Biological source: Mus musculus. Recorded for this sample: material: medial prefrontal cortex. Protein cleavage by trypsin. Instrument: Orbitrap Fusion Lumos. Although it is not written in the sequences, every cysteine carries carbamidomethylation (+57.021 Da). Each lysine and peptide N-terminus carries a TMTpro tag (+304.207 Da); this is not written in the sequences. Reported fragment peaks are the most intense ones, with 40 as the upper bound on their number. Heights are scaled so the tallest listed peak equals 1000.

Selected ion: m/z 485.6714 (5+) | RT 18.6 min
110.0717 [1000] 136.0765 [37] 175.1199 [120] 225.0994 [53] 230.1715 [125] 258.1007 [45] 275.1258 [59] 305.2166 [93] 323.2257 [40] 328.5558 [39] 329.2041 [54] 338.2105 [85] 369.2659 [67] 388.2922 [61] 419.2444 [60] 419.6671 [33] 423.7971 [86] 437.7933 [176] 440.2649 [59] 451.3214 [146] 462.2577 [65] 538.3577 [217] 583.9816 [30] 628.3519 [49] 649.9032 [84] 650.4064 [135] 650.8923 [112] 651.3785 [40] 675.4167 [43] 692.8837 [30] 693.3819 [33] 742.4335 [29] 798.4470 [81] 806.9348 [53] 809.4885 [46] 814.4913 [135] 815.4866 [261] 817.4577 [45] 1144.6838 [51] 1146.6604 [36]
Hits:
1. KHHEDEIDHHSK: near certain, 99%
Calculated monoisotopic mass: 2423.3127 Da; Error: +3.2 ppm; Intensity explained: 58%; Cleavages seen: 8 of 11; Precursor neutral mass: 2423.321 Da; Order not fixed by the main ion series: H3-D5, I7-D8
Assigned peaks: {"451.3214": "y1+", "538.3577": "y2+", "675.4167": "y3+", "338.2105": "y3++", "369.2659": "b1++", "437.7933": "b2++", "628.3519": "b5++", "419.2444": "b5+++", "692.8837": "b6++", "462.2577": "b6+++", "806.9348": "b8++", "583.9816": "b9+++", "329.2041": "y3-H2O++", "225.0994": "internal HS", "275.1258": "internal HH", "110.0717": "imm. H", "305.2166": "intact tag", "693.3819": "b6++ M+1"}